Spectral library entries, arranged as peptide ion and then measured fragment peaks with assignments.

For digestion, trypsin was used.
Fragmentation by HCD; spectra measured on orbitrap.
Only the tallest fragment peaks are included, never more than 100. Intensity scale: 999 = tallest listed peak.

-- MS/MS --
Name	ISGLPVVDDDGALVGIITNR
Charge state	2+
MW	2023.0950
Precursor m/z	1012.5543
#mz	height	ion
102.092	73
115.087	33
120.081	33
129.102	33
136.076	53
143.118	114
169.097	36
169.133	665	int PV-CO
173.128	87	a2
175.119	149	y1
183.112	34	b2-H2O
183.149	81	int LP-CO
184.169	27
187.108	33	int VD-CO
197.128	845	int PV
200.139	33
201.123	203	b2
211.144	118	int LP
215.101	26	int VD
227.102	38
230.150	92	a3
240.134	604	b3-H2O
258.144	673	b3
266.149	142
280.165	84
282.181	74
284.159	79
284.187	59
289.161	79	y2
296.197	298	int PVV
298.176	32
310.212	29	int LPV
341.181	27
343.233	534	a4
355.196	34	int SGLP
371.227	168	b4
390.208	234	y3
411.222	219	int PVVD
422.182	26
425.275	86
440.289	30	a5
454.264	140
468.281	33	b5
503.292	304	y4
525.340	27
526.250	109	int PVVDD
529.309	35
539.353	71	a6
553.330	113
566.372	26
567.351	129	b6
613.331	108	y12-H2O^2
622.295	30
638.420	81
641.275	92	int PVVDDD
673.398	483	y6
677.395	63
686.301	58
693.328	63
695.345	37
729.378	99	y14^2
753.406	105
772.468	233	y7
812.488	37
818.435	36	y16-H2O^2
822.383	27
827.443	588	y16^2
828.429	26
882.420	59
885.548	165	y8
956.576	59
958.551	30
959.546	30
981.479	73
993.444	115
994.437	141
1033.561	34
1055.028	34
1055.513	59
1106.521	26
1114.635	64
1128.637	333	y11
1129.619	100
1163.647	36
1193.551	28
1194.521	73
1243.664	414	y12
1292.579	32
1340.668	34	y13-H2O
1341.646	35
1358.690	999	y13
1389.662	88
1390.671	114
1440.717	36	y14-NH3
1457.762	566	y14
1459.744	27
1556.825	128	y15
1635.868	27	y16-H2O
1653.879	770	y16
1655.844	94
How sure: very strong

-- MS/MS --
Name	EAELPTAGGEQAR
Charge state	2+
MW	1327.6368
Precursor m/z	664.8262
#mz	height	ion
102.055	165	a1
129.102	123
130.050	38
140.172	38
147.112	51
173.092	65	a2
175.119	82	y1
183.077	168	b2-H2O
199.108	52	int PT
201.087	218	b2
227.175	42
302.197	144
312.119	197	b3-H2O
330.129	362	b3
403.230	67
443.721	285	y9^2
617.299	156	y6
688.332	129	y7
886.437	999	y9
How sure: very strong

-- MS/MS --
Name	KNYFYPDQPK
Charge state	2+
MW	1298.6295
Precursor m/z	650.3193
#mz	height	ion
120.081	282	Imm-F
129.102	813	y1-H2O
130.087	125	y1-NH3
133.061	207
134.035	78
136.076	141	Imm-Y
144.003	94
169.134	112
175.119	90
184.108	107
185.165	276
209.091	278
226.118	323	b2-NH3
226.468	304
233.165	174
240.098	203
243.142	117	b2
244.165	188	y2
246.145	101
258.108	501
261.160	228
323.055	82
355.196	123	y3-NH3
359.172	228
387.166	601
405.177	543
436.230	570
472.260	154
518.226	142
584.299	304	y5
633.251	999
747.355	161	y6
761.348	120
894.436	129	y7
1057.495	109	y8
1280.663	109
How sure: very strong

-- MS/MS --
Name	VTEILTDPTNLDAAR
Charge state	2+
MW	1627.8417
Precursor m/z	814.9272
#mz	height	ion
175.120	80	y1
183.113	259	b2-H2O
201.122	129	b2
215.139	87	int LT
312.154	390	b3-H2O
330.166	320	b3
443.247	250	b4
857.447	999	y8
972.459	310	y9
1073.509	395	y10
1186.582	329	y11
How sure: very strong

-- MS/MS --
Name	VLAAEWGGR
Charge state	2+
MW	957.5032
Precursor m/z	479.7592
#mz	height	ion
120.080	129
129.103	105
130.086	47
133.061	50
134.638	42
136.076	188
141.102	55
143.081	46	int AA
147.113	105
157.134	125	int LA-CO
159.092	47	Imm-W
175.120	64	y1
179.203	37
185.130	60	int LA
185.165	639	a2
186.976	47
187.146	35
199.180	217
212.104	53
213.160	336	b2
226.444	50
226.469	70
227.176	47
244.164	49
272.123	44	int AAE
284.196	59	b3
310.174	97
341.221	38
356.073	41
438.271	78
475.243	177	y4
492.210	112
604.284	117	y5
605.274	43
616.764	43
648.246	44
675.323	260	y6
703.117	39
731.332	39
732.325	42
733.348	104
746.356	999	y7
773.414	155
844.405	58
859.441	162	y8
How sure: very strong